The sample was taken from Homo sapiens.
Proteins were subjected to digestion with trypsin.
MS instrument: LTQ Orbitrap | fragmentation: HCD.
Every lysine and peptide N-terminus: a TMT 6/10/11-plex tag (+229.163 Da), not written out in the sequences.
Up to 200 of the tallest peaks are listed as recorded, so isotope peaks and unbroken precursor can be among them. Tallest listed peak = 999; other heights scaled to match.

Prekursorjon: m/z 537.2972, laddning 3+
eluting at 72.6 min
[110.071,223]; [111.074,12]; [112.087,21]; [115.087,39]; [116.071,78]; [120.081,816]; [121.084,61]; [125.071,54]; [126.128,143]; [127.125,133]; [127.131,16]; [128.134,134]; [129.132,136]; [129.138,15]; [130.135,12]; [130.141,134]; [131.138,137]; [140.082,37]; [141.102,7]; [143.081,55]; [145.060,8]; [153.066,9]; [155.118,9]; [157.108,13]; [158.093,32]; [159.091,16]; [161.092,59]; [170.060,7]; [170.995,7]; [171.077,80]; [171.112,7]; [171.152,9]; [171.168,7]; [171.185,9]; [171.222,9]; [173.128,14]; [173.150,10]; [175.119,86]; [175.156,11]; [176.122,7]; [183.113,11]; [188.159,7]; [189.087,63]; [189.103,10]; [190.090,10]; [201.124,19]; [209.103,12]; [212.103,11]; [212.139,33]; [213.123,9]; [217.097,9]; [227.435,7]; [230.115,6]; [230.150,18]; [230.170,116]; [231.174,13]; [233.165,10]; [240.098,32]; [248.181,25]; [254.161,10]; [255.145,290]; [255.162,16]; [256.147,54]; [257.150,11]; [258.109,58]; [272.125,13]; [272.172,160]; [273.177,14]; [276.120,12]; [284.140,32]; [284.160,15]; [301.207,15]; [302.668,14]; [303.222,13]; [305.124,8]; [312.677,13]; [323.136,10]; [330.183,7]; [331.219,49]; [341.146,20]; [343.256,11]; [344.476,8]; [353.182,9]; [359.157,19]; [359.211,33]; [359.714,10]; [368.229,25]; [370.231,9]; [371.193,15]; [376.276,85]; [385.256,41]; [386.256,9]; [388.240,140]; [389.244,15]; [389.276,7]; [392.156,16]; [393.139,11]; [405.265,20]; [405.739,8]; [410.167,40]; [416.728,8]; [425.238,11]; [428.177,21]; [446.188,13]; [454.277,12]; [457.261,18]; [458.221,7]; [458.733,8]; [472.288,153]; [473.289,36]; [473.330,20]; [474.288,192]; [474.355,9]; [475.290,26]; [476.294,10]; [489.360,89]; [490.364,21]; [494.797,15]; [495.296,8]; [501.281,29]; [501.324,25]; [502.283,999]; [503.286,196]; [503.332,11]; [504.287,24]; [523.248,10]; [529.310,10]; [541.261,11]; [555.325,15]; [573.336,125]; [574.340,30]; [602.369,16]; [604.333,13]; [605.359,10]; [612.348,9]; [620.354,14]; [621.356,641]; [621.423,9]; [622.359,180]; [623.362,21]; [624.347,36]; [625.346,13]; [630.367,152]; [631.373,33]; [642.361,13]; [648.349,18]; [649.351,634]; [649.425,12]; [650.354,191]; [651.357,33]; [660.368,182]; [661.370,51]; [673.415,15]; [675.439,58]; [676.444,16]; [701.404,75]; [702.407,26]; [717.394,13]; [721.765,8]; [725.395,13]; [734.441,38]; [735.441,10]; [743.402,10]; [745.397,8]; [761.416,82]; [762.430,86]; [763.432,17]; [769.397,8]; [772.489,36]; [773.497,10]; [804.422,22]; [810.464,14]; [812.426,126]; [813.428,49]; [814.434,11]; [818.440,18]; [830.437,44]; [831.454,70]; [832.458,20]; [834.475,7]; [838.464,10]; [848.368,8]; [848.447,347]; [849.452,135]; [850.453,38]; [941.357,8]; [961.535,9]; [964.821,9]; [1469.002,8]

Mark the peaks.
imm(R-NH3) = 112.087; imm(F) = 120.081; imm(F) isotope = 121.084; tag reporter = 126.128; tag reporter = 127.125; tag reporter = 127.131; tag reporter = 128.134; tag reporter = 129.132; tag reporter = 129.138; tag reporter = 130.135; tag reporter = 130.141; tag reporter = 131.138; y1-H2O = 157.108; y1-NH3 = 158.093; internal ST-CO = 161.092; internal ST-H2O = 171.077; internal IS-CO = 173.128; y1 = 175.119; y1 isotope = 176.122; internal IS-H2O = 183.113; internal ST = 189.087; internal ST isotope = 190.090; internal IS = 201.124; intact tag = 230.170; intact tag isotope = 231.174; y2-H2O = 254.161; y2-NH3 = 255.145; y2-NH3 isotope = 256.147; y2-NH3 2nd isotope = 257.150; internal STS-H2O = 258.109; y2 = 272.172; y2 isotope = 273.177; internal STS = 276.120; a1 = 303.222; b1 = 331.219; y3-NH3 = 368.229; b2-H2O = 370.231; y3 = 385.256; y3 isotope = 386.256; b2 = 388.240; b2 isotope = 389.244; y4-H2O = 454.277; y4 = 472.288; y4 isotope = 473.289; a3 = 474.288; a3 isotope = 475.290; a3 2nd isotope = 476.294; b3 = 502.283; b3 isotope = 503.286; b3 2nd isotope = 504.287; y5-H2O = 555.325; y5 = 573.336; y5 isotope = 574.340; a4 = 621.356; a4 isotope = 622.359; a4 2nd isotope = 623.362; y6-H2O = 642.361; b4 = 649.351; b4 isotope = 650.354; b4 2nd isotope = 651.357; y6 = 660.368; y6 isotope = 661.370; a5 = 734.441; a5 isotope = 735.441; y7-H2O = 743.402; y7 = 761.416; b5 = 762.430; b5 isotope = 763.432; y8-H2O = 830.437; b6-H2O = 831.454; b6-H2O isotope = 832.458; y8 = 848.447; y8 isotope = 849.452; y8 2nd isotope = 850.453; y9 = 961.535

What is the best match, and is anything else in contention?
TGNFISTSTSLPR
ID confidence: 0.99
Close rivals: none

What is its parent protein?
U3 small nucleolar RNA-associated protein 18 homolog (UTP18, Q9Y5J1), residues 221 to 233.